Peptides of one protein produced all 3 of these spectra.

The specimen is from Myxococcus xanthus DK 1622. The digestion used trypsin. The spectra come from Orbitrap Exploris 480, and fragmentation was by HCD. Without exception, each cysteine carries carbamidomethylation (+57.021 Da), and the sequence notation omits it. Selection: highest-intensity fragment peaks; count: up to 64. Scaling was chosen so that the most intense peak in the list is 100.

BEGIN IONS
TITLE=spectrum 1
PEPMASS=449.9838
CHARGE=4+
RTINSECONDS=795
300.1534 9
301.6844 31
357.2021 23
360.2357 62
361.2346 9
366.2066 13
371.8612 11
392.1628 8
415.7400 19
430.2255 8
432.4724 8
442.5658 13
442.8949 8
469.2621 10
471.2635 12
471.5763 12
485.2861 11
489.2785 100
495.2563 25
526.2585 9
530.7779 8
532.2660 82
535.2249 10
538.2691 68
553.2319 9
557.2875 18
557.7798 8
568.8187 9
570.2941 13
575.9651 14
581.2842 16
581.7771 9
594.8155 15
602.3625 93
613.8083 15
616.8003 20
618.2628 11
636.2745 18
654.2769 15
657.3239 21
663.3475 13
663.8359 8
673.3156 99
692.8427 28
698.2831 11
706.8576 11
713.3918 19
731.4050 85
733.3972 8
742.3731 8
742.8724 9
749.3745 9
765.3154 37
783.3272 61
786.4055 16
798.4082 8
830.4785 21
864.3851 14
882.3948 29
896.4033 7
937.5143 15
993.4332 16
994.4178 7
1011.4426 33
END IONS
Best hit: AIEASHGATEVEIEGKR [high, 99%]
Ions assigned:
- 360.2357: y3
- 489.2785: y4
- 602.3625: y5
- 301.6844: y5++
- 731.4050: y6
- 366.2066: y6++
- 830.4785: y7
- 415.7400: y7++
- 594.8155: y11++
- 663.3475: y12++
- 442.5658: y12+++
- 706.8576: y13++
- 471.5763: y13+++
- 742.3731: y14++
- 495.2563: y14+++
- 538.2691: y15+++
- 575.9651: y16+++
- 471.2635: y4-H2O
- 713.3918: y6-H2O
- 357.2021: y6-H2O++
- 300.1534: int IEG
- 742.8724: y14++ iso1

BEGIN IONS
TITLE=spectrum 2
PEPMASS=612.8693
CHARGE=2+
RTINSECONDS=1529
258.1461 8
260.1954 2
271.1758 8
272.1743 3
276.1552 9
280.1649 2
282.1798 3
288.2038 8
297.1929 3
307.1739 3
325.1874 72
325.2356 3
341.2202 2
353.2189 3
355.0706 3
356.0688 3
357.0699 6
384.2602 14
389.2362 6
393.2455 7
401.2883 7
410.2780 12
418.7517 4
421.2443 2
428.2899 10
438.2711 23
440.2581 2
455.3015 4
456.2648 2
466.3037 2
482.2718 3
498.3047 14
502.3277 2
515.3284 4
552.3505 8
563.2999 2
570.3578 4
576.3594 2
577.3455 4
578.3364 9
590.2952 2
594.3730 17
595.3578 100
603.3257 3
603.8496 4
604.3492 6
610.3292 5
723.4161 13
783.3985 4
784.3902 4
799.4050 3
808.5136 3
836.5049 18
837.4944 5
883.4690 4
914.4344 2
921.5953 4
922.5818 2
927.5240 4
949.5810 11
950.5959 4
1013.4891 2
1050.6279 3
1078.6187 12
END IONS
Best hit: RGELPGLLLEK [high, 99%]
Ions assigned:
- 276.1552: y2
- 389.2362: y3
- 502.3277: y4
- 456.2648: b4
- 610.3292: b6
- 723.4161: b7
- 836.5049: b8
- 418.7517: b8++
- 949.5810: b9
- 1078.6187: b10
- 258.1461: y2-H2O
- 1050.6279: y10-H2O
- 604.3492: precursor-NH3++

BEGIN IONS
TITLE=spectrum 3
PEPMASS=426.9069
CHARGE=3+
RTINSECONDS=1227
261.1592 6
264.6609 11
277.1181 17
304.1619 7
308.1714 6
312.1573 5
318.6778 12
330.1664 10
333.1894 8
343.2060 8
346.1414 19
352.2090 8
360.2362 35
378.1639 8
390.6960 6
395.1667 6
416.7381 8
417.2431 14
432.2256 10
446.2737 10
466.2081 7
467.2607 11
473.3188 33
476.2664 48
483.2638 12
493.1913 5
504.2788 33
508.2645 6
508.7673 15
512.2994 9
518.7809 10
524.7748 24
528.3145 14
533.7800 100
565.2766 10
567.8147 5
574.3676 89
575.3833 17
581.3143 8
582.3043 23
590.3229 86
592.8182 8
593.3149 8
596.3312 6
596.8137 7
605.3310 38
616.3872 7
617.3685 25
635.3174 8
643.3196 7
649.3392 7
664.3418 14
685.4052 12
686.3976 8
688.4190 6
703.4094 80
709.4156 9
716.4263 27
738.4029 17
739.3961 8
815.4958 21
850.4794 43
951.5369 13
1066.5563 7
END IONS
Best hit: VLDTFETIGRK [high, 99%]
Ions assigned:
- 360.2362: y3
- 473.3188: y4
- 574.3676: y5
- 703.4094: y6
- 352.2090: y6++
- 850.4794: y7
- 951.5369: y8
- 476.2664: y8++
- 1066.5563: y9
- 533.7800: y9++
- 590.3229: y10++
- 343.2060: y3-NH3
- 685.4052: y6-H2O
- 416.7381: y7-H2O++
- 467.2607: y8-H2O++
- 524.7748: y9-H2O++
- 581.3143: y10-H2O++
- 277.1181: int FE
- 312.1573: int LDT-H2O
- 330.1664: int LDT
- 378.1639: int TFE
- 493.1913: int DTFE
Likely co-fragmented peptide: AGEAHVVLSLER (3+, m/z 427.57): y2 304.1619, y3 417.2431, b5 466.2081, y4 504.2788, b6 565.2766, b7 664.3418, y6 716.4263, y7 815.4958

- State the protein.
  Aminotransferase, class II (MXAN_3748, Q1D5Z3).

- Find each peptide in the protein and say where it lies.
  AIEASHGATEVEIEGKR (28-44), VLDTFETIGRK (380-390), RGELPGLLLEK (487-497).

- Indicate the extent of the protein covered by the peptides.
  39 of its 512 residues (8%).